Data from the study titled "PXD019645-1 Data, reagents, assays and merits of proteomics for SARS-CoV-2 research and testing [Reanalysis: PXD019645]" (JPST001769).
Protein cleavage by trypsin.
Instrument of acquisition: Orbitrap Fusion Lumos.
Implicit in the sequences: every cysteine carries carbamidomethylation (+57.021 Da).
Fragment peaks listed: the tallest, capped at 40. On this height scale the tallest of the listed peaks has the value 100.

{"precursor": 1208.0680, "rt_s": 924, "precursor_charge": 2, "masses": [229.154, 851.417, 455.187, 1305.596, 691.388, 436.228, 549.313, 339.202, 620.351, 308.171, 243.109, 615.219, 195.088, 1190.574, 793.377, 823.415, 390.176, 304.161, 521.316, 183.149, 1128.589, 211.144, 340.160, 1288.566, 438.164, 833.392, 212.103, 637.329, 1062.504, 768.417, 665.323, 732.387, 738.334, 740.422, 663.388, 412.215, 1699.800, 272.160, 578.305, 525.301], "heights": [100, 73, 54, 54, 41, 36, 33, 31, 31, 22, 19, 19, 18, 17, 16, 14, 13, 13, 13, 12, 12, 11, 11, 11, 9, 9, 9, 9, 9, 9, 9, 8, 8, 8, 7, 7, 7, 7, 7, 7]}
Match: NQFVSLGSM(ox)CFPEAVLLSDER
Certainty: high
Mods: oxidation on M9
Monoisotopic mass: 2414.1246 Da
Mass error: -1.3 ppm
Cleavages seen: 5 of 20
Neutral mass: 2414.121 Da
Order taken from the database: N1-Q2, V4-F11, P12-V15, L16-D19, E20-R21
Peak labels:
b2	243.109
y2	304.161
b3	390.176
y6	732.387
y10	1128.589